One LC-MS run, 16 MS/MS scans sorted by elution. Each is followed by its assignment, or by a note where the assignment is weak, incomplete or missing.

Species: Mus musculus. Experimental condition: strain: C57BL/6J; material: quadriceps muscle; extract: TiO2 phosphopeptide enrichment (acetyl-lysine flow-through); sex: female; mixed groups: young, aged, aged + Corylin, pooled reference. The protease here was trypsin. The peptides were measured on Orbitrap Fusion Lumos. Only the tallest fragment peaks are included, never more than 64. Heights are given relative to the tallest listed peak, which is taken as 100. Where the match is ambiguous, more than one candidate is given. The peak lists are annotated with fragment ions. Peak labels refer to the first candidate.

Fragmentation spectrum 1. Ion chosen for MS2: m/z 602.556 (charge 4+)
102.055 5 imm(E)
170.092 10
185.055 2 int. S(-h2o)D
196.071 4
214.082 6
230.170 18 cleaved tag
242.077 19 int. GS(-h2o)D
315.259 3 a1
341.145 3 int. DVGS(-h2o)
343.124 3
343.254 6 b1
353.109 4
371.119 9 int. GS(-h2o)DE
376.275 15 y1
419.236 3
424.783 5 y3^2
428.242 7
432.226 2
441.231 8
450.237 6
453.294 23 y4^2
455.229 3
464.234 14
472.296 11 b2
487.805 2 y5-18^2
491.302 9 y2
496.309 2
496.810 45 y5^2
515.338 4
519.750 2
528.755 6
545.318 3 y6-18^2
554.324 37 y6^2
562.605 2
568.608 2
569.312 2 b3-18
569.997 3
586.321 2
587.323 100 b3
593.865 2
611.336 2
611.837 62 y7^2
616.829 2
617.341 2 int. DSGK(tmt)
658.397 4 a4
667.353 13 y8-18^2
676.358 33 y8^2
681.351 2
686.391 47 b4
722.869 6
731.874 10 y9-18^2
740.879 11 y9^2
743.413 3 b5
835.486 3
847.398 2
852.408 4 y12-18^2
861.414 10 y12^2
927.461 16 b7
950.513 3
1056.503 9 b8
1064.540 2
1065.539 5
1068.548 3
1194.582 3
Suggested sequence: (tmt)-IEDVGS(-h2o)DEEDDSGK(tmt)DK(tmt) [65%]; or (tmt)-IEDVGSD(-h2o)EEDDSGK(tmt)DK(tmt) [20%]
The fragments leave the site open.
Observed mass: 2406.195 Da

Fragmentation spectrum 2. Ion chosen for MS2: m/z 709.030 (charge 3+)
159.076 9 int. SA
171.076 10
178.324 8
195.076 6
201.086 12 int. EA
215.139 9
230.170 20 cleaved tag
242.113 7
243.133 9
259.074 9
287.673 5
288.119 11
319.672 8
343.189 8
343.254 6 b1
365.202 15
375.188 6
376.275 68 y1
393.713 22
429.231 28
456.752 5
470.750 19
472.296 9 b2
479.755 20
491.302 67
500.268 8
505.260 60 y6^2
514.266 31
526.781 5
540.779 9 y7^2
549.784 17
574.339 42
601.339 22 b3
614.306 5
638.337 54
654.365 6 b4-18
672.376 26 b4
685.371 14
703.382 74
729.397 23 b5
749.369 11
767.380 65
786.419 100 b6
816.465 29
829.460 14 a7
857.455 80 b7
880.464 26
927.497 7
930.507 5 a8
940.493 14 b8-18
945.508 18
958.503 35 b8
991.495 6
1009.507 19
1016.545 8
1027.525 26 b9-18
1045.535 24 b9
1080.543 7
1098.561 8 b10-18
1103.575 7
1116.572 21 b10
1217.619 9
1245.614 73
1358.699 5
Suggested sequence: (tmt)-LEEAGGATSAQVEM(diox)NK(tmt) [90%]
Calculated monoisotopic mass: 2124.0774 Da
Observed mass: 2124.068 Da

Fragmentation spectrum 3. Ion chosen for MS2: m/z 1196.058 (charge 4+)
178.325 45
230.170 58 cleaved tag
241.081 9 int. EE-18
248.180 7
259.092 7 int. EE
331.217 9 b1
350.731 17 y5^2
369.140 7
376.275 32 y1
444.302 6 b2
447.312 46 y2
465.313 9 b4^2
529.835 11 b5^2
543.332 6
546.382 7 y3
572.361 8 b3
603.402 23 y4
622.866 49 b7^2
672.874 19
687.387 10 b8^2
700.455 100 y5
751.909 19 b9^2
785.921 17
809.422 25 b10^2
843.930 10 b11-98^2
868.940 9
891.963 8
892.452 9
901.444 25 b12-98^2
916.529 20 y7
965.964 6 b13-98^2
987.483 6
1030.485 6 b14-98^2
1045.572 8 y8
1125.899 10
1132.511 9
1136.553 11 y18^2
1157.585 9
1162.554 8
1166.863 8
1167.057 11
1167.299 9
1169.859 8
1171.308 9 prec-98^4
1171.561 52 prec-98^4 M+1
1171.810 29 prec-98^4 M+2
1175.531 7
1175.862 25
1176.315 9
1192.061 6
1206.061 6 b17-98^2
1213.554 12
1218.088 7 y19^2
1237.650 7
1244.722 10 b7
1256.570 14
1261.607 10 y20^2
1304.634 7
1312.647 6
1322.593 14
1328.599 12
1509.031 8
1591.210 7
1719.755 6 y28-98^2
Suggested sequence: (tmt)-TLQK(tmt)EADEEDS(ph)DEETSYPERSEQEEELESEPGVAK(tmt) at M+1 [99%]
Calculated monoisotopic mass: 4779.1904 Da
Observed mass: 4780.203 Da (M+1 peak)

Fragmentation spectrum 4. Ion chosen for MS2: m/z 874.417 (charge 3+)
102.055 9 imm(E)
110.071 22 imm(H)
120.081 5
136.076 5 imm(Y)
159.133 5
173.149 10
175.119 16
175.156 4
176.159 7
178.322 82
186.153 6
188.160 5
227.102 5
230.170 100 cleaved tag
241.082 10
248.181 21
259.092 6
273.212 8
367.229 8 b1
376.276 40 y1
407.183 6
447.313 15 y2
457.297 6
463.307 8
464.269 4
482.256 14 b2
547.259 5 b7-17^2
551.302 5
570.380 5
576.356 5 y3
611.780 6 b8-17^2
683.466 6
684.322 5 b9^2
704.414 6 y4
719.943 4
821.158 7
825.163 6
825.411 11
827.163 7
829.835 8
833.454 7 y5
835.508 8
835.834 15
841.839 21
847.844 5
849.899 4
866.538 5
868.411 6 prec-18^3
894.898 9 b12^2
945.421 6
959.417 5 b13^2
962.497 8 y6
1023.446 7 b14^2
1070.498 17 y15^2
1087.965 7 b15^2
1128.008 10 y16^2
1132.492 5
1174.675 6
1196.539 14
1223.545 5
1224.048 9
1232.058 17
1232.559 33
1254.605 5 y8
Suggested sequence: (tmt)-HDC(mmts)D(-h2o)LLREQYEEEQEAK(tmt) [50%]; or (tmt)-HDC(mmts)DLLRE(-h2o)QYEEEQEAK(tmt) [35%]
The fragments leave the site open.
Observed mass: 2620.229 Da

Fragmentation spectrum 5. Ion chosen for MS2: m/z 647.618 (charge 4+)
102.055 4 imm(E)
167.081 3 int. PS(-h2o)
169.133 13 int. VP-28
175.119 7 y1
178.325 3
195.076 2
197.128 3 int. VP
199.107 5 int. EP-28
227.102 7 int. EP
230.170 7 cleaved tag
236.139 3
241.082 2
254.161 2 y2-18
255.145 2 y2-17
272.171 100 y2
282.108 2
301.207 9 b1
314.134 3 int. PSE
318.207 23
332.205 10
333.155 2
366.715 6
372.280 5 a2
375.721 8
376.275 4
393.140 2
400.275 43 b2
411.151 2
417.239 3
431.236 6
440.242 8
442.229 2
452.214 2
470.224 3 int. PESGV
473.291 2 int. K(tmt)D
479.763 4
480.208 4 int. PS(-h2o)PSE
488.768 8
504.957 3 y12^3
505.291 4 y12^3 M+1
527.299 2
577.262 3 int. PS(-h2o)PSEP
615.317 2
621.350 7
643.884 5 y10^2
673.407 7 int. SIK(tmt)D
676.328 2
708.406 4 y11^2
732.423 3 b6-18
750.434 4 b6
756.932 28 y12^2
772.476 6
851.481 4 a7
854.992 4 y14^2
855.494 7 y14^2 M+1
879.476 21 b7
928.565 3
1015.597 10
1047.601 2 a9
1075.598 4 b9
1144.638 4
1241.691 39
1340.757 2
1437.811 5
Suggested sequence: (tmt)-AVPS(-h2o)PSEPVPESGVVSIK(tmt)DPR [30%]; or (tmt)-AVPSPS(-h2o)EPVPESGVVSIK(tmt)DPR [5%]
The fragments leave the site open.
Observed mass: 2586.443 Da

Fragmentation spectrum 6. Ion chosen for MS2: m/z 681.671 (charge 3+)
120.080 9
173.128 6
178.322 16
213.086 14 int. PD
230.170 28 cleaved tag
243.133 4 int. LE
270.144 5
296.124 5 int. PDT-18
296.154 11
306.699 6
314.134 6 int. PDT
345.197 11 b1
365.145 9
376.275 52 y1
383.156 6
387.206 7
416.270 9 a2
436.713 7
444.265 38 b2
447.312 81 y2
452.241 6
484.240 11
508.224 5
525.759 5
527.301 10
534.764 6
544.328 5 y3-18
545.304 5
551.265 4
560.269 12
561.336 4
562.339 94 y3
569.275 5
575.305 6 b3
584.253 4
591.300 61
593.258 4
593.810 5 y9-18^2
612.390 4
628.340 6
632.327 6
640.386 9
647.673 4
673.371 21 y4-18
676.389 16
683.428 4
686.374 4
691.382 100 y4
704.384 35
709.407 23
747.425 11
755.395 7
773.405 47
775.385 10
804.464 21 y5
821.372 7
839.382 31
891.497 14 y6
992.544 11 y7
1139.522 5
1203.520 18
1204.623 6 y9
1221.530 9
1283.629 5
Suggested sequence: (tmt)-DVMIC(mmts)PDTSLEDAK(tmt) at M+2 [99%]
Calculated monoisotopic mass: 2039.9983 Da
Observed mass: 2041.991 Da (M+2 peak)

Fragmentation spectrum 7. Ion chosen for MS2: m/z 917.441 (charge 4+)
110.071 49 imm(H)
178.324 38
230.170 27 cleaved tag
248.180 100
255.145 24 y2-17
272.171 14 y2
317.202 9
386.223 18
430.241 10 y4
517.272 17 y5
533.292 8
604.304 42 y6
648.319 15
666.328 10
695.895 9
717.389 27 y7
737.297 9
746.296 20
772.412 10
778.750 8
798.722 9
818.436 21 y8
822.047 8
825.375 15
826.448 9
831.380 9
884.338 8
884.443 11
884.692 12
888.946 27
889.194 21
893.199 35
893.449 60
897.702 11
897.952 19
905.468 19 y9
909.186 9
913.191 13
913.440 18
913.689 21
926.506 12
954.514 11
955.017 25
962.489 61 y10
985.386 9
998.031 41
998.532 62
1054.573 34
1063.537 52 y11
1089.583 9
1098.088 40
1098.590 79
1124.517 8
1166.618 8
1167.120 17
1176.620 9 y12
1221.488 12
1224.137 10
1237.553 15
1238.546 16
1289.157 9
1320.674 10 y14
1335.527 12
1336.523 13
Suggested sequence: (tmt)-ARSS(ph)FDSSTAENHSLSGSLTGSLTGSTLSSASPR at M+2 [20%]; or (tmt)-ARSSFDS(ph)STAENHSLSGSLTGSLTGSTLSSASPR at M+2 [20%]; or (tmt)-ARS(ph)SFDSSTAENHSLSGSLTGSLTGSTLSSASPR at M+2 [20%]; or (tmt)-ARSSFDSS(ph)TAENHSLSGSLTGSLTGSTLSSASPR at M+2 [10%]
The fragments leave the site open.
Observed mass: 3665.735 Da (M+2 peak)

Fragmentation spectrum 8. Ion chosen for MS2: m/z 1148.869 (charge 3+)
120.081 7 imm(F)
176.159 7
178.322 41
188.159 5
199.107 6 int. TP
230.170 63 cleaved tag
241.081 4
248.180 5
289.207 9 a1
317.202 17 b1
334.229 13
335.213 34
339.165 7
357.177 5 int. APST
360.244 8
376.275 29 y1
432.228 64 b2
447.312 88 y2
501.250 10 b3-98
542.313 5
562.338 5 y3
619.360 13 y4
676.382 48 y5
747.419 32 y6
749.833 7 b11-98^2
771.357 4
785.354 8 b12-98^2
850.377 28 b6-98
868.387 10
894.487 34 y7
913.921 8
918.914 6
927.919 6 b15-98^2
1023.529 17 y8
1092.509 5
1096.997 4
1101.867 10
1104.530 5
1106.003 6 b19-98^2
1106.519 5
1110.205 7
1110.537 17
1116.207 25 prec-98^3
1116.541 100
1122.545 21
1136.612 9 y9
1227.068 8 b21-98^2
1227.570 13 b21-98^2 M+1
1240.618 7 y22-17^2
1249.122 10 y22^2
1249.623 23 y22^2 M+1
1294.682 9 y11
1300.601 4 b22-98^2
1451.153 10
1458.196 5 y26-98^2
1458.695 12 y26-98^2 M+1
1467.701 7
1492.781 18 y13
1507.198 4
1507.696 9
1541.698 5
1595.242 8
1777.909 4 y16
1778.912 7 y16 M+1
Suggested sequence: (tmt)-SN(deam)S(ph)FSDEREFSAPSTPTGTLEFAGGDAK(tmt) [90%]
Calculated monoisotopic mass: 3443.5812 Da
Observed mass: 3443.585 Da

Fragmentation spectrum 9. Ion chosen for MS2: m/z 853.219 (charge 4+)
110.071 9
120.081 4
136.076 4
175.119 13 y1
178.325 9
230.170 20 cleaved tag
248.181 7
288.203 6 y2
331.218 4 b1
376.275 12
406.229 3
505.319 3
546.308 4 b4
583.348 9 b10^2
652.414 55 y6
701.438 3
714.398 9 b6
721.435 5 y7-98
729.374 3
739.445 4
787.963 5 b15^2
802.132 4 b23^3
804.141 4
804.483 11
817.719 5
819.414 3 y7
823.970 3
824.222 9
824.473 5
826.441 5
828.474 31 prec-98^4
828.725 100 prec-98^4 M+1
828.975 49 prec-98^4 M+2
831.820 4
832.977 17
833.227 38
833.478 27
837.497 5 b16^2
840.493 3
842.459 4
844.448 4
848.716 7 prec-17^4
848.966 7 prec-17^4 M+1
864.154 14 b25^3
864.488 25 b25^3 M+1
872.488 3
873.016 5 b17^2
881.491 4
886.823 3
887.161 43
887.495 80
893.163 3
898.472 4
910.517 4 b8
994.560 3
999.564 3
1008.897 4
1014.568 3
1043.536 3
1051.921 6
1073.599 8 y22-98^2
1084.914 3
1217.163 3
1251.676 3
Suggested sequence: (tmt)-TTGGPAPVVRPAIAGVATTTSLRADS(ph)PPAVIR at M+1 [80%]
Observed mass: 3408.847 Da (M+1 peak)

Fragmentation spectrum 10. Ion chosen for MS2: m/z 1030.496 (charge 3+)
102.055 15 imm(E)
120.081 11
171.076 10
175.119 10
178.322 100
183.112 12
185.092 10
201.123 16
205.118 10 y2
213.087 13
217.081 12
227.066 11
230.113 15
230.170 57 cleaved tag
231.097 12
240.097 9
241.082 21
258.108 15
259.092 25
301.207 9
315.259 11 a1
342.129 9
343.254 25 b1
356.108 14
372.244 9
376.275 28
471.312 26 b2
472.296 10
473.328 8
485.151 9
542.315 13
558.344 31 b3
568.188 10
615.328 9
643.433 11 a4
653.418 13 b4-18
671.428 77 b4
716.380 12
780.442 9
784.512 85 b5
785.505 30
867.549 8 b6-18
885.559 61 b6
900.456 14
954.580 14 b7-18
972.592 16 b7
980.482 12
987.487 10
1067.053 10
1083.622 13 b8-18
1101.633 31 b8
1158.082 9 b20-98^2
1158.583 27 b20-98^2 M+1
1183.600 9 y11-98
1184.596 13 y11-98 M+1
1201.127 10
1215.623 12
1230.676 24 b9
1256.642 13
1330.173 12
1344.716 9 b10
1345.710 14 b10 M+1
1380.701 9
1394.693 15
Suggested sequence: (tmt)-LQSLLTSQ(deam)ENSSTTSPARNS(ph)LTQEVS at M+1 [90%]
Calculated monoisotopic mass: 3087.4812 Da
Observed mass: 3088.466 Da (M+1 peak)

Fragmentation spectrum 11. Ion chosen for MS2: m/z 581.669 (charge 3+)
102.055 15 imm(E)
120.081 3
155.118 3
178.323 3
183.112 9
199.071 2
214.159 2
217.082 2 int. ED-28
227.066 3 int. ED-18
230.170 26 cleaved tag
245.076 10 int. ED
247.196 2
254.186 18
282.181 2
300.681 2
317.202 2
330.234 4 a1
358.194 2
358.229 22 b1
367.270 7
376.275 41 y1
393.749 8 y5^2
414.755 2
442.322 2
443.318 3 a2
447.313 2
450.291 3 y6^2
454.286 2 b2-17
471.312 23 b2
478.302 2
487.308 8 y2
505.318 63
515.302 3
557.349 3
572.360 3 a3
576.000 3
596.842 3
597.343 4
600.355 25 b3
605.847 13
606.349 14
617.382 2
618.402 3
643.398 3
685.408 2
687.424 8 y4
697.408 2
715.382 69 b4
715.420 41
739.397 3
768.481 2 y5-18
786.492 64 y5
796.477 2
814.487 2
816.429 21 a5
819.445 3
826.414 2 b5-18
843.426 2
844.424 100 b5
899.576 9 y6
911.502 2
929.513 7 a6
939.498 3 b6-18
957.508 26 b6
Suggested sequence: (tmt)-QLEDELVSLQ(-nh3)K(tmt) [70%]
Observed mass: 1741.985 Da

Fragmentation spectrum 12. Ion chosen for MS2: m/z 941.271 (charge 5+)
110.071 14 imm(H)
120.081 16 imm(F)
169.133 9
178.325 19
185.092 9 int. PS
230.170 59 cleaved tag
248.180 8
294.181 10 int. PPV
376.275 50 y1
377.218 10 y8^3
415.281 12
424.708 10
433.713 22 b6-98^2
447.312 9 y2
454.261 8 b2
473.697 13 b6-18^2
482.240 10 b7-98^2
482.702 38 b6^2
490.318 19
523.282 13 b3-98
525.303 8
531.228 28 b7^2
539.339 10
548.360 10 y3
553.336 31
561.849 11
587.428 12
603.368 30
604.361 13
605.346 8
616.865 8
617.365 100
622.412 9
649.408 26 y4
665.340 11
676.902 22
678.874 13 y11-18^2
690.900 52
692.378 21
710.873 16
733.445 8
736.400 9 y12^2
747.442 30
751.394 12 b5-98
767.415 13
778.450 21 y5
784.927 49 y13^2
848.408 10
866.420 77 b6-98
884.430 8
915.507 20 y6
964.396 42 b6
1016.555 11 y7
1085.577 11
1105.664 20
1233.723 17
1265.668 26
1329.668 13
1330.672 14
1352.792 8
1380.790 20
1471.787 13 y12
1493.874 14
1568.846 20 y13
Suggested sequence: (tmt)-SHS(ph)LDN(deam)PPVTTGPSPEAC(mmts)K(tmt)EQLLFPPSTGLTHETTAK(tmt) [90%]
Calculated monoisotopic mass: 4701.3316 Da
Observed mass: 4701.319 Da

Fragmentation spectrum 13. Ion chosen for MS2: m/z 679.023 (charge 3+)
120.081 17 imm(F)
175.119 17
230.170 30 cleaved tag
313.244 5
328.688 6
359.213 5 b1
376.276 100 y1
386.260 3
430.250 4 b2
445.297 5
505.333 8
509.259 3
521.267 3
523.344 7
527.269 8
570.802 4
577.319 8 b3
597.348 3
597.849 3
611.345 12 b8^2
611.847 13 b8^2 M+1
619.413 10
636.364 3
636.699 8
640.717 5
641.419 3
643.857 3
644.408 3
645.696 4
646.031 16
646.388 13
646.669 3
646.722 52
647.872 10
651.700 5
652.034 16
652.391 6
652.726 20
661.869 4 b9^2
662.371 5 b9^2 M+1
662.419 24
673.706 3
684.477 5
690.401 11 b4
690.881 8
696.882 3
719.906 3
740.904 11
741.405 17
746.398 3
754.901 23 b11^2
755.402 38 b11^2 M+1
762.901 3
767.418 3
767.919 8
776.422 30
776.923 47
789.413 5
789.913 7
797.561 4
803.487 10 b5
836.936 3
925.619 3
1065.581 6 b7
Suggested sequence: (tmt)-EAFLLFDRTGEC(mmts)K(tmt) at M+2 [99%]
Calculated monoisotopic mass: 2032.0527 Da
Observed mass: 2034.047 Da (M+2 peak)

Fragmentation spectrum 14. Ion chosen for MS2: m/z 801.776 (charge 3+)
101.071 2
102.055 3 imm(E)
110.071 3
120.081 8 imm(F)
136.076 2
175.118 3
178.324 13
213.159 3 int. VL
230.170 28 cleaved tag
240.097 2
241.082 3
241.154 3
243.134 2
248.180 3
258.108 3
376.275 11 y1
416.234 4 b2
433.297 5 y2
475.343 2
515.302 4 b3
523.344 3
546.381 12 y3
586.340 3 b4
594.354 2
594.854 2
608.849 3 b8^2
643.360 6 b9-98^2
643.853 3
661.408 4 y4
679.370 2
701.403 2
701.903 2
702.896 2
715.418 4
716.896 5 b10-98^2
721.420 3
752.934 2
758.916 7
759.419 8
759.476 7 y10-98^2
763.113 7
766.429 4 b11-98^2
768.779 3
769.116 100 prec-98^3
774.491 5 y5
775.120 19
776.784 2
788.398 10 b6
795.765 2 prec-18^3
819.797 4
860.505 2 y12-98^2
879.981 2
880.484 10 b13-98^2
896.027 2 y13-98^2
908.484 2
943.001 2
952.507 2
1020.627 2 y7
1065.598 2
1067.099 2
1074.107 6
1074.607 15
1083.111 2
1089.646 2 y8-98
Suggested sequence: (tmt)-GEVASDAK(tmt)S(ph)FVLN(deam)LGK(tmt) [90%]
Calculated monoisotopic mass: 2402.3067 Da
Observed mass: 2402.306 Da

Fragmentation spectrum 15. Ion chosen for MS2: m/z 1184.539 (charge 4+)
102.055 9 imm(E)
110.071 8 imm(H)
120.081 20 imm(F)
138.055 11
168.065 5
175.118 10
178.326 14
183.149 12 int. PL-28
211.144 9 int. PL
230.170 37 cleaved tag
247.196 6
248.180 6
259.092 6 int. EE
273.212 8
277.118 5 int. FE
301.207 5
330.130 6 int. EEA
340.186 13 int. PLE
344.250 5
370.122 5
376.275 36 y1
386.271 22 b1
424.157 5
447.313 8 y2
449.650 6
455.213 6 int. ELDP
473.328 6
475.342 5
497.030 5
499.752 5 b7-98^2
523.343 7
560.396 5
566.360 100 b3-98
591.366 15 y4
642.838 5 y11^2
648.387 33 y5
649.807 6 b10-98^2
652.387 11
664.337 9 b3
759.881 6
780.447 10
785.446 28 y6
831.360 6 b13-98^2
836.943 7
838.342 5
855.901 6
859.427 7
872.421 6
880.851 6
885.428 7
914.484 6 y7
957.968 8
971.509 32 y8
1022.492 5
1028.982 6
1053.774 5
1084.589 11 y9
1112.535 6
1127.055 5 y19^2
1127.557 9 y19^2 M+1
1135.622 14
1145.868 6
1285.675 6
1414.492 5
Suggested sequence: (tmt)-RPT(ph)PPAS(ph)GNEM(ox)TN(deam)FAFELDPLELEEEEAELGEHGGSAK(tmt) at M+1 [60%]; or (tmt)-RPT(ph)PPAS(ph)GNEM(ox)TNFAFELDPLELEEEEAELGEHGGSAK(tmt) at M+2 [25%]
The extra dalton could be deamidation or an isotope peak.
Observed mass: 4734.127 Da (M+1 peak)

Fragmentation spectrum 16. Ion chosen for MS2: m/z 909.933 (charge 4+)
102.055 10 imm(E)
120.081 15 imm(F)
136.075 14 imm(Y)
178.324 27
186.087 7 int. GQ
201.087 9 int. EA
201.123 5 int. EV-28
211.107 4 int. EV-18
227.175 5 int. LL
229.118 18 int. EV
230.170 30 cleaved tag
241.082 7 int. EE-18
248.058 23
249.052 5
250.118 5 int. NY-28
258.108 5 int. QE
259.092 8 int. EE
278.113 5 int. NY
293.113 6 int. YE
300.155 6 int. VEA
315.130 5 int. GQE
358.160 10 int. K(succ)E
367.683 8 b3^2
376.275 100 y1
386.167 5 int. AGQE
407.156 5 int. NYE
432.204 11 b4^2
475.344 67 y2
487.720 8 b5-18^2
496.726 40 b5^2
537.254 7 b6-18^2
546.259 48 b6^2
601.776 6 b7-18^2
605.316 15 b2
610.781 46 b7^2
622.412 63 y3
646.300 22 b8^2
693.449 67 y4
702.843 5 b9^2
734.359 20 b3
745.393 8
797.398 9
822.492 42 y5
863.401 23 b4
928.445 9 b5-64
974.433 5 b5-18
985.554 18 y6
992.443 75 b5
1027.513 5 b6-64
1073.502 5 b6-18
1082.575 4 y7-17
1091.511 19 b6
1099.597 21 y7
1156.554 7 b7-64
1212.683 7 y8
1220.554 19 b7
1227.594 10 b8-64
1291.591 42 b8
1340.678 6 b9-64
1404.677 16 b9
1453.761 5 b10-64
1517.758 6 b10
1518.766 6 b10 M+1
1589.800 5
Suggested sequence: (tmt)-M(ox)K(succ)EEEVEALLAGQEDSNGC(mmts)INYEAFVK(tmt) [90%]
Calculated monoisotopic mass: 3635.7087 Da
Observed mass: 3635.703 Da